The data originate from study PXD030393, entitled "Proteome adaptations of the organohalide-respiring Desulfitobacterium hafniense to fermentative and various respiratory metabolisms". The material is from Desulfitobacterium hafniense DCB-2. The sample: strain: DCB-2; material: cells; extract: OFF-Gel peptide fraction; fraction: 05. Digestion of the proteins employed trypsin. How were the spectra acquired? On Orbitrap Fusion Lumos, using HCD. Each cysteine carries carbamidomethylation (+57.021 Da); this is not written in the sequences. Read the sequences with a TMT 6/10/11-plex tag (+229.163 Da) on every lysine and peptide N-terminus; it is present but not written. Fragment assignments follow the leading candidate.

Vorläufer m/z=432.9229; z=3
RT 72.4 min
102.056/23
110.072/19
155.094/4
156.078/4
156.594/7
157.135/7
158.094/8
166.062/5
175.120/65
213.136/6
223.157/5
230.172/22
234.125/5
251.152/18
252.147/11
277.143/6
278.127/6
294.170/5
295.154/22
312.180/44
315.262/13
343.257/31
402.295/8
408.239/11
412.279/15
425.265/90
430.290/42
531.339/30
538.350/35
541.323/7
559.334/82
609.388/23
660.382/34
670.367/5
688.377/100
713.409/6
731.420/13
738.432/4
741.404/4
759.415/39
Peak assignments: 175.12 = y1+ +R, 312.18 = y2+ +H, 156.59 = y2++, 425.27 = y3+ +L, 213.14 = y3++, 538.35 = y4+ +I, 609.39 = y5+ +A, 738.43 = y6+ +E, 343.26 = b1+ +L, 430.29 = b2+ +S, 559.33 = b3+ +E, 688.38 = b4+ +E, 759.42 = b5+ +A, 158.09 = y1-NH3+, 294.17 = y2-H2O+, 295.15 = y2-NH3+, 408.24 = y3-NH3+, 412.28 = b2-H2O+, 541.32 = b3-H2O+, 670.37 = b4-H2O+, 741.40 = b5-H2O+, 315.26 = a1+, 402.30 = a2+, 531.34 = a3+, 660.38 = a4+, 731.42 = a5+, 223.16 = int LH-CO, 251.15 = int LH, 102.06 = Imm-E, 110.07 = Imm-H, 230.17 = tag ion
Suggested sequence: LSEEAILHR - 99%
Modified residues: only the fixed ones
Calculated mass: 1295.7400 Da
Error: +5.3 ppm
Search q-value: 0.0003
Stretches of unproven order: none